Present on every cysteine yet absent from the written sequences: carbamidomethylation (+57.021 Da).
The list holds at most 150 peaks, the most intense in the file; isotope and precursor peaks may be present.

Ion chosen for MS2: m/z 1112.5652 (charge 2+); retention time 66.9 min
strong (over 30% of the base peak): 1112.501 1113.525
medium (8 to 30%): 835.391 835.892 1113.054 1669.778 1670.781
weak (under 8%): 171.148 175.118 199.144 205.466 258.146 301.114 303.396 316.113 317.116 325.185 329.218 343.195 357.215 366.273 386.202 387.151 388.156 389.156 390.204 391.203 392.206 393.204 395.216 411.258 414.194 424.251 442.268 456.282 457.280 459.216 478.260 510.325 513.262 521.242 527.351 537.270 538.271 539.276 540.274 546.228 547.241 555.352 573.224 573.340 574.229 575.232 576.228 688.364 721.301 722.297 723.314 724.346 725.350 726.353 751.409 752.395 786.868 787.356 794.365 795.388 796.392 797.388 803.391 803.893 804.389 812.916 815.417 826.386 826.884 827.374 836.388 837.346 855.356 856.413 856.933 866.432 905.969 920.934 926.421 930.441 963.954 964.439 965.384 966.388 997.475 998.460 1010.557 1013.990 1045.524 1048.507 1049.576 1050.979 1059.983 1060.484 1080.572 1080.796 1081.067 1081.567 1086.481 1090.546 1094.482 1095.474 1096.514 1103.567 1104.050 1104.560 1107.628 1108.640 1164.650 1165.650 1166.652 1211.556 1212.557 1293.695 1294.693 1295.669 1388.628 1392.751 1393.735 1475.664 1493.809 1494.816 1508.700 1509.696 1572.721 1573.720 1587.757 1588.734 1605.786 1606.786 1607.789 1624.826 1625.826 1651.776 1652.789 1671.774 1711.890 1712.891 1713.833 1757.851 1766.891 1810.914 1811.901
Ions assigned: 175.118 y1 +R, 459.216 y3 +HM(ox), 574.229 y4 +D, 815.417 y6 +LK, 930.441 y7 +D, 1388.628 y11, 1475.664 y12 +S, 1572.721 y13 +P, 786.868 y13²⁺, 1669.778 y14 +P, 835.391 y14²⁺, 963.954 y17²⁺ +SGL, 199.144 b2 +VV, 442.268 b5 +VSG, 555.352 b6 +L, 395.216 y3-CH4SO, 1651.776 y14-H2O, 803.391 y14-CH4SO²⁺, 826.386 y14-H2O²⁺, 424.251 b5-H2O, 171.148 a2, 527.351 a6, 1103.567 parent-H2O²⁺, 1104.050 parent-NH3²⁺, 258.146 int(SGL), 343.195 int(VVSG), 357.215 int(DLK), 803.893 y14-CH4SO²⁺+i, 804.389 y14-CH4SO²⁺+2i, 826.884 y14-H2O²⁺+i, 835.892 y14²⁺+i, 836.388 y14²⁺+2i, 1104.560 parent-NH3²⁺+i, 1573.720 y13+i, 1652.789 y14-H2O+i, 1670.781 y14+i, 1671.774 y14+2i
Candidate: VVVSGLPPSGSWQDLKDHM(ox)R (prob. 99%)
PTMs: oxidation on M19
Molecular formula: C97H154N28O30S
Calculated monoisotopic mass: 2223.1106 Da
Error: +2.3 ppm
Backbone bonds with an ion: 12 of 19
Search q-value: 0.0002
Organism: Homo sapiens
Observed mass: 2223.116 Da

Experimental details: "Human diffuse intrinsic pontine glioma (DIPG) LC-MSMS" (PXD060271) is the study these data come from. The analysed material came from Homo sapiens. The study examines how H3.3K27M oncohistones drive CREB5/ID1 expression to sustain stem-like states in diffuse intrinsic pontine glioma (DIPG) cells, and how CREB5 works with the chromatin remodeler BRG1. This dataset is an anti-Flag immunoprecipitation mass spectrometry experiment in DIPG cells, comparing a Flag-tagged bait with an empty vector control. Experimental condition: material: cells; extract: anti-Flag immunoprecipitation. Protein digestion was performed with trypsin. The fragmentation method was HCD, and the measurements were made on Q Exactive HF.